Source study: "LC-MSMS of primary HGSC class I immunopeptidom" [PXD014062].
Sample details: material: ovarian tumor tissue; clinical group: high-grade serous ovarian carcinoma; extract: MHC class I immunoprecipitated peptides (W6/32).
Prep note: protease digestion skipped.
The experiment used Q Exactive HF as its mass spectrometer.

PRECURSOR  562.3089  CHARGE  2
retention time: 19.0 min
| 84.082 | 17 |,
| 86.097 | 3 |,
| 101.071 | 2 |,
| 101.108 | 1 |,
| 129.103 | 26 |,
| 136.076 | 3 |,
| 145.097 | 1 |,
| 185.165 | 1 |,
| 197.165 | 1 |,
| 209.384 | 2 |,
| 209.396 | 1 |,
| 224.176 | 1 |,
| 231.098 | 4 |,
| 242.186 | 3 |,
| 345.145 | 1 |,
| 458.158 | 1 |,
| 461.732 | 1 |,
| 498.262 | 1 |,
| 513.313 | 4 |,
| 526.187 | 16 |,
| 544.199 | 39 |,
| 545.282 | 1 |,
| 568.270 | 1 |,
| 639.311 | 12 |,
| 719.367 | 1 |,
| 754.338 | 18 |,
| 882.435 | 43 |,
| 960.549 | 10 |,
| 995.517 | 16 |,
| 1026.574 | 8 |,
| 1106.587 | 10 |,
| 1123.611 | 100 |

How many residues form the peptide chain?
The peptide has 9 residues.

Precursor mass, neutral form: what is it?
Multiplying (m/z − 1.00728) by 2 gives a neutral mass of 1122.603 Da.

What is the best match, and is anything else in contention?
KLKDATERY
Probability: 0.99
Other candidates: n/a

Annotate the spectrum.
568.270 y4, 639.311 y5, 754.338 y6, 882.435 y7, 995.517 y8, 498.262 y8(2+), 242.186 b2, 224.176 b2-H2O, 101.108 a1, 1123.611 p, 84.082 immonium K-NH3, 86.097 immonium L/I, 136.076 immonium Y

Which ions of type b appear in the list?
b2.

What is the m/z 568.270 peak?
The peak at m/z 568.270 is y4: the last 4 residues (TERY), charge 1+.